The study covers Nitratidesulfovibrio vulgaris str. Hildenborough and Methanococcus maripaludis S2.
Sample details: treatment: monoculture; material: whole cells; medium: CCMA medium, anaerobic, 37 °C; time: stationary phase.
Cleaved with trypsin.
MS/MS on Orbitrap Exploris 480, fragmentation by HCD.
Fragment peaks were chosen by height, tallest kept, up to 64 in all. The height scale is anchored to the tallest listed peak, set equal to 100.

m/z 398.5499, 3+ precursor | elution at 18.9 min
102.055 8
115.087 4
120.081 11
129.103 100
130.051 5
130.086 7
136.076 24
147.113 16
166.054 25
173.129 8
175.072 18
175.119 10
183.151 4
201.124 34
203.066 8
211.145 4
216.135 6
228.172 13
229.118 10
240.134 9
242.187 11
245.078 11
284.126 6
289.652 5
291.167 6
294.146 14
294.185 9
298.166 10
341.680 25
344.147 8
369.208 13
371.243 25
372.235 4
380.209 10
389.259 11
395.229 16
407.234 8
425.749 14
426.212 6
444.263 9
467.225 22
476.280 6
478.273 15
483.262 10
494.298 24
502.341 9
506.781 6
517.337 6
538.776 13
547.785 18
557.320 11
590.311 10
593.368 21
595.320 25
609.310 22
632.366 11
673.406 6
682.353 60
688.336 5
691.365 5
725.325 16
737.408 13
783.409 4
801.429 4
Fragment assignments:
102.06: Imm-E
166.05: y1
201.12: a2
229.12: b2
294.15: y2
344.15: b3
369.21: y6²⁺
407.23: y3
425.75: y7²⁺
444.26: internal-IKMA
478.27: y4
483.26: y8²⁺
538.78: y9-H2O²⁺
547.79: y9²⁺
609.31: y5
673.41: y6-CH4SO
737.41: y6
Candidates:
1) VEDIKMALKM(ox) (confidence 0.99)
Calculated mass: 1192.6196 Da | Share of listed intensity explained: 27% | Cleavages seen: 9 of 9 | From protein: Archaeal histone A (HMmA, Q6M085) | Position in protein: 58-67